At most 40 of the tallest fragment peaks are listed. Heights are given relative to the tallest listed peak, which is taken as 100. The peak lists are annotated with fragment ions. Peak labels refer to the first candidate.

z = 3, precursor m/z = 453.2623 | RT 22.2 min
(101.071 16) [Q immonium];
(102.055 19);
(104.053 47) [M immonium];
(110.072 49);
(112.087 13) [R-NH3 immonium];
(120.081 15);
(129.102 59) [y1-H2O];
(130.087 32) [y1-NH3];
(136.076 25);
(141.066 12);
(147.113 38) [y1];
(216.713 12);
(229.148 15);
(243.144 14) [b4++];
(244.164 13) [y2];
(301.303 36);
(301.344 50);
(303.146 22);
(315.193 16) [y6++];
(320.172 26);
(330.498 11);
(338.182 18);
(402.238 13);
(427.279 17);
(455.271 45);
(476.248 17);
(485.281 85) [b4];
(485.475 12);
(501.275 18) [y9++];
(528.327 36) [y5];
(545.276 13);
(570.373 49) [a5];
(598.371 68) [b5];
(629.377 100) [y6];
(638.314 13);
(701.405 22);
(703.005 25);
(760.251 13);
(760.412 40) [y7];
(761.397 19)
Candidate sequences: {"VRTQIMTGARPK": "confident"}
Modified residues: none; Elemental formula: C57H104N20O16S; Mass error: -0.7 ppm; Matched intensity: 55%; Backbone bonds with an ion: 7 of 11; Taxon: Mus musculus

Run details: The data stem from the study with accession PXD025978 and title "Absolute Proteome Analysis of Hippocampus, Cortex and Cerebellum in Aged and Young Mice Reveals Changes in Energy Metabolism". The sample analysed here came from Mus musculus. Conditions of this sample: strain: C57BL/10J; extract: SDS lysate, MED FASP LysC and trypsin digest. Proteins were proteolysed with trypsin. Instrument used: Q Exactive HF. Fragmentation used: HCD.